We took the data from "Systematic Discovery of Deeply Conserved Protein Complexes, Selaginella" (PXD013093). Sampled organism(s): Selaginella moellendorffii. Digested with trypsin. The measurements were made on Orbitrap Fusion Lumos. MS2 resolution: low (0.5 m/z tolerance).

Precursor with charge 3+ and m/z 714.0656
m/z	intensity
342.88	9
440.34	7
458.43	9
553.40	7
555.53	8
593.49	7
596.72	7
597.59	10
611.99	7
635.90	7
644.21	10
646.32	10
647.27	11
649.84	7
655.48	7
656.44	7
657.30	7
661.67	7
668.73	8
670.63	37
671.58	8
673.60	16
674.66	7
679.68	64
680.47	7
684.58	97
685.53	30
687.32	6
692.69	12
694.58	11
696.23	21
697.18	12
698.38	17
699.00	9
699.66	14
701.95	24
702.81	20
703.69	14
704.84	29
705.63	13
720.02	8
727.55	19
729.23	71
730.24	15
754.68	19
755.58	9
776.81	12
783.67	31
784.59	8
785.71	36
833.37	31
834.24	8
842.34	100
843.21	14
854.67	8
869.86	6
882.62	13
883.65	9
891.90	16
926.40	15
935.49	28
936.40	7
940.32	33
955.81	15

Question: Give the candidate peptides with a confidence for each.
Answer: GDVSVLRPTLM(ox)TAVPAILDR
Probability correct: 99%
Not ruled out: none in contention

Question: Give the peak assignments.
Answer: 684.58 [y6]; 342.88 [y6²⁺]; 783.67 [y7]; 854.67 [y8]; 955.81 [y9]; 785.71 [y14²⁺]; 842.34 [y15²⁺]; 891.90 [y16²⁺]; 935.49 [y17²⁺]; 458.43 [b5]; 727.55 [b7]; 593.49 [b11²⁺]; 644.21 [b12²⁺]; 679.68 [b13²⁺]; 729.23 [b14²⁺]; 869.86 [b17²⁺]; 440.34 [b5-H2O]; 553.40 [b6-H2O]; 670.63 [b13-H2O²⁺]; 720.02 [b14-H2O²⁺]; 926.40 [b18²⁺ or y17-H2O²⁺]; 685.53 [y6+i]; 784.59 [y7+i]